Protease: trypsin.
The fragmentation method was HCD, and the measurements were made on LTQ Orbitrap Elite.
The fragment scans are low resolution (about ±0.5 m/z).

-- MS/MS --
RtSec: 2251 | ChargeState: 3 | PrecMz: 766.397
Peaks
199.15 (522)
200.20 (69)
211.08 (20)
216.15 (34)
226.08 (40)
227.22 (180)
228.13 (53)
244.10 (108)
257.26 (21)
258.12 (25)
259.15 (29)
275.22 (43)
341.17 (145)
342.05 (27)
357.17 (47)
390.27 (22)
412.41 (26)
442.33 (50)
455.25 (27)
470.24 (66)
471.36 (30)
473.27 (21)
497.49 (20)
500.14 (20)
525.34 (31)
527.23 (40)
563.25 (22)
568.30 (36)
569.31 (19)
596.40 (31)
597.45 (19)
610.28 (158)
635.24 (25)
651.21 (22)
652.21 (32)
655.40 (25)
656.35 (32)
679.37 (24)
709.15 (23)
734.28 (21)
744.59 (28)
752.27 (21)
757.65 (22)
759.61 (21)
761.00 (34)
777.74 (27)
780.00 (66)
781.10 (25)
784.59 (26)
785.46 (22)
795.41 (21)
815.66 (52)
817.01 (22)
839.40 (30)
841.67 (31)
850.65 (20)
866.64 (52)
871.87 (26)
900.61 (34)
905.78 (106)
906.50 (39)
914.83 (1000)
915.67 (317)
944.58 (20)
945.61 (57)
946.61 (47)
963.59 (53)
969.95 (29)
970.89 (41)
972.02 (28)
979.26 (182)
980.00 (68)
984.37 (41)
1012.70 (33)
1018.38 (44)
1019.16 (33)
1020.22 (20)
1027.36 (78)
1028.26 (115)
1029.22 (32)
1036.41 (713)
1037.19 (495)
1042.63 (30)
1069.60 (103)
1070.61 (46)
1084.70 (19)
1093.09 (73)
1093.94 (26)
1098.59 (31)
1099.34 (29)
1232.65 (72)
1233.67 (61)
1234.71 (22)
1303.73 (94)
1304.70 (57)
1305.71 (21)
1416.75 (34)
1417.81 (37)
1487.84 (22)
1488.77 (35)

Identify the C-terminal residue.
Lysine (K).

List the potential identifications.
IINEPTAAALAYGLDKEHDQK
Chance of being right: 0.99
Alternative assignments: nothing close

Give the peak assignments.
275.22 (y2), 390.27 (y3), 527.23 (y4), 656.35 (y5), 784.59 (y6), 1069.60 (y9), 1232.65 (y10), 1303.73 (y11), 1416.75 (y12), 1487.84 (y13), 744.59 (y13++), 780.00 (y14++), 914.83 (y17++), 610.28 (y17+++), 979.26 (y18++), 1036.41 (y19++), 227.22 (b2), 341.17 (b3), 470.24 (b4), 905.78 (y17-H2O++), 199.15 (a2), 1070.61 (y9 iso1), 1233.67 (y10 iso1), 1304.70 (y11 iso1), 1417.81 (y12 iso1)

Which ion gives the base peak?
m/z 914.83 is labelled y17++, which refers to the last 17 residues (PTAAALAYGLDKEHDQK), charge 2+.